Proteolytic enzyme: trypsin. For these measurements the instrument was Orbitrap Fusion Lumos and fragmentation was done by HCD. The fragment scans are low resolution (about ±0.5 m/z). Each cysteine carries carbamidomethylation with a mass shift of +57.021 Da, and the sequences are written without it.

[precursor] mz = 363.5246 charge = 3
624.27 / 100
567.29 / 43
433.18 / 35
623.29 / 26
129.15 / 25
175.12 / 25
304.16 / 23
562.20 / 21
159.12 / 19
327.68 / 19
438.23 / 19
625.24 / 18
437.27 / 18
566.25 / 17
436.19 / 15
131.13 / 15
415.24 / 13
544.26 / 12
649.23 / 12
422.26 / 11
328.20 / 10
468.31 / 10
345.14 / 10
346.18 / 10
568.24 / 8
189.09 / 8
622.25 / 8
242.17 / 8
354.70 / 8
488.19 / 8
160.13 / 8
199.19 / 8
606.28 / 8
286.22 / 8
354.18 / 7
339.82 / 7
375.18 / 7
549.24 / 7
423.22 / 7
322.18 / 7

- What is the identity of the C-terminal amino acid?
  Arginine [R].

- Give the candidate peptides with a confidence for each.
  * KLPTSEEER: 98%

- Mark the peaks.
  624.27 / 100 [unassigned]
567.29 / 43 [unassigned]
433.18 / 35 [y3]
623.29 / 26 [unassigned]
129.15 / 25 [unassigned]
175.12 / 25 [y1]
304.16 / 23 [y2]
562.20 / 21 [y4]
159.12 / 19 [unassigned]
327.68 / 19 [unassigned]
438.23 / 19 [unassigned]
625.24 / 18 [unassigned]
437.27 / 18 [unassigned]
566.25 / 17 [unassigned]
436.19 / 15 [unassigned]
131.13 / 15 [unassigned]
415.24 / 13 [y7-H2O^2+ or y3-H2O]
544.26 / 12 [y4-H2O]
649.23 / 12 [y5]
422.26 / 11 [b4-H2O]
328.20 / 10 [unassigned]
468.31 / 10 [unassigned]
345.14 / 10 [unassigned]
346.18 / 10 [unassigned]
568.24 / 8 [unassigned]
189.09 / 8 [unassigned]
622.25 / 8 [unassigned]
242.17 / 8 [b2]
354.70 / 8 [unassigned]
488.19 / 8 [unassigned]
160.13 / 8 [unassigned]
199.19 / 8 [unassigned]
606.28 / 8 [unassigned]
286.22 / 8 [y2-H2O]
354.18 / 7 [unassigned]
339.82 / 7 [unassigned]
375.18 / 7 [unassigned]
549.24 / 7 [unassigned]
423.22 / 7 [unassigned]
322.18 / 7 [b3-NH3]

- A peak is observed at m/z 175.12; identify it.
  For m/z 175.12, the assignment is y1: the last residue (R), charge 1+.

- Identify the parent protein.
  TP53-binding protein 1 (Tp53bp1, P70399), residues 1666 to 1674; the same sequence is also encoded elsewhere (other genes: 1).

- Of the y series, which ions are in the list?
  y1, y2, y3, y4 and y5.

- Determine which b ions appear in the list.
  b2.